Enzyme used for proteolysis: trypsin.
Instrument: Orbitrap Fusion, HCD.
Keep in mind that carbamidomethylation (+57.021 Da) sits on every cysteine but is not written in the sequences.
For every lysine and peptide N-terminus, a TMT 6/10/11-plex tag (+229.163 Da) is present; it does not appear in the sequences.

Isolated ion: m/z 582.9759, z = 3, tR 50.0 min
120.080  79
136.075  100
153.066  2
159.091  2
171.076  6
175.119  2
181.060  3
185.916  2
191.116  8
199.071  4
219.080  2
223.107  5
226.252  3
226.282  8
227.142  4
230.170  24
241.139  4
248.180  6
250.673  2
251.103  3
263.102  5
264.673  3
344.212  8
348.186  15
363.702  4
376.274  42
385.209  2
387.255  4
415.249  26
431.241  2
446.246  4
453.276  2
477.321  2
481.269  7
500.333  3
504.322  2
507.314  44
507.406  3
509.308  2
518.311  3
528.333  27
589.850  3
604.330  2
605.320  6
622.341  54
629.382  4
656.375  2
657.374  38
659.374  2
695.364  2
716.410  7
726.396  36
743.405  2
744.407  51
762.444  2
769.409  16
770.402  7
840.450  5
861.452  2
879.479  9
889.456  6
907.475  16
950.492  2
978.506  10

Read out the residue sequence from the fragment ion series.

Given a precursor m/z of 582.9759 and a charge of 3+, the neutral mass equals 1745.906 Da.

y ions read from the C-terminal end; the starting point is water plus a proton (19.018):
y1 376.274: +357.256 = K(+229.16)
y2 507.314: +131.040 = M
y3 622.341: +115.027 = tentatively D
y4 769.409: +147.068 = F
y5 840.450: +71.041 = A
Subtracting the last y ion from MH+: 906.46 = an open gap

b ions read from the N-terminal end; the starting point is a proton (1.007):
b1 344.212: +343.205 = N with the terminal +229.16
b2 415.249: +71.037 = A
b3 528.333: +113.084 = L/I
b4 657.374: +129.041 = E
b5 744.407: +87.033 = S
b6 907.475: +163.068 = Y
b7 978.506: +71.031 = A

That gives NALESYAF[gap 115.027]MK; these steps do not settle the rest. Mass does not tell L from I, so L stands for either.

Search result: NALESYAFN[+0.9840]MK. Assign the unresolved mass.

115.027: N[+0.9840], 115.027 by calculation
Total: 1745.906 Da calculated, 1745.906 Da from the precursor.

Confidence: 0.99
Marked peaks: {"F immonium": 120.080, "Y immonium": 136.075, "int SY-CO": 223.107, "tag ion": 230.170, "int SY": 251.103, "int FN[+0.9840]": 263.102, "b1+": 344.212, "y1+": 376.274, "y4++": 385.209, "a2+": 387.255, "b2+": 415.249, "a3+": 500.333, "y2+": 507.314, "b3+": 528.333, "y3-H2O+": 604.330, "y3-NH3+": 605.320, "y3+": 622.341, "a4+": 629.382, "b4+": 657.374, "a5+": 716.410, "b5-H2O+": 726.396, "b5+": 744.407, "y4+": 769.409, "y5+": 840.450, "a6+": 879.479, "b6-H2O+": 889.456, "b6+": 907.475, "b7+": 978.506}